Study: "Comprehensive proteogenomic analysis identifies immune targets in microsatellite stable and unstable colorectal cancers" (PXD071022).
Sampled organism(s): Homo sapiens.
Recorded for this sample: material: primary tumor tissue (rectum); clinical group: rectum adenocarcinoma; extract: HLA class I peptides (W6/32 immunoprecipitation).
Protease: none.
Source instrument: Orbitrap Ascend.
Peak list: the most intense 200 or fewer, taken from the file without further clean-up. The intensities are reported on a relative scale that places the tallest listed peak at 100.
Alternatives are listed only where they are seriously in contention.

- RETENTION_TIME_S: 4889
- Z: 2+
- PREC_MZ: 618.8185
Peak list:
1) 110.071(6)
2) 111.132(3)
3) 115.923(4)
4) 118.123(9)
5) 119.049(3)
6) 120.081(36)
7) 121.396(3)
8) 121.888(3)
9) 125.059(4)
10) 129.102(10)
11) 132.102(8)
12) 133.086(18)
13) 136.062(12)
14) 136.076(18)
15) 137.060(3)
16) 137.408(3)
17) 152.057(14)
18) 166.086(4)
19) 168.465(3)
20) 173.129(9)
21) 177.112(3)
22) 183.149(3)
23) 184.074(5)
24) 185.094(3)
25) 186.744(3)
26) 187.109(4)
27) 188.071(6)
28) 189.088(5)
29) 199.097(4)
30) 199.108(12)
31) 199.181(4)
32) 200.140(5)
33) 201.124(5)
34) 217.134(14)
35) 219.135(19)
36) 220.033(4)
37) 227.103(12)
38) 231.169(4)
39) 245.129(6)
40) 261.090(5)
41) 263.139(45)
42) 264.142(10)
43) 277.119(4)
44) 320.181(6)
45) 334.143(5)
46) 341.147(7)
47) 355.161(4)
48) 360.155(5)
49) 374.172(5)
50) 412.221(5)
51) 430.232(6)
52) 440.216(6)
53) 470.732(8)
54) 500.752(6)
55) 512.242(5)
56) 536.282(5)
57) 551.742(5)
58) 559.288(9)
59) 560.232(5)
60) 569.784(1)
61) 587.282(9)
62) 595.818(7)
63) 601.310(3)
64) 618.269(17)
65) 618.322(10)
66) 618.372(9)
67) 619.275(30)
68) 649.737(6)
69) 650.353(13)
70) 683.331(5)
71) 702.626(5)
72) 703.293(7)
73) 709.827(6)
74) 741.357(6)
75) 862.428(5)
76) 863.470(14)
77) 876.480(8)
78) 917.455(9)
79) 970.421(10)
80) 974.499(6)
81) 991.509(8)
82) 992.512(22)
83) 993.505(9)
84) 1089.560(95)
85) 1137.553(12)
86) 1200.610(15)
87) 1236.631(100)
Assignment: FPENVKAMTSL (99%)
PTMs: none; Formula: C55H89N13O17S; Intensity explained: 45%; Cleavages seen: 7 of 10; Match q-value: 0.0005; Protein match: Protein flightless-1 homolog (FLII, Q13045); Residues: 25-35; Organism: Homo sapiens; Order taken from the database: N4-V5, K6-M8
Fragment assignments:
immonium F 120.081
y1 132.102
y2-H2O 201.124
a2 217.134
y2 219.135
b2 245.129
y3 320.181
int PEN 341.147
b3 374.172
int PENV 440.216
b9-H2O^2 500.752
y10-H2O^2 536.282
a5 559.288
b5 587.282
y6 650.353
y8 863.470
b8 917.455
y9-H2O 974.499
y9 992.512
y10 1089.560
precursor 1236.631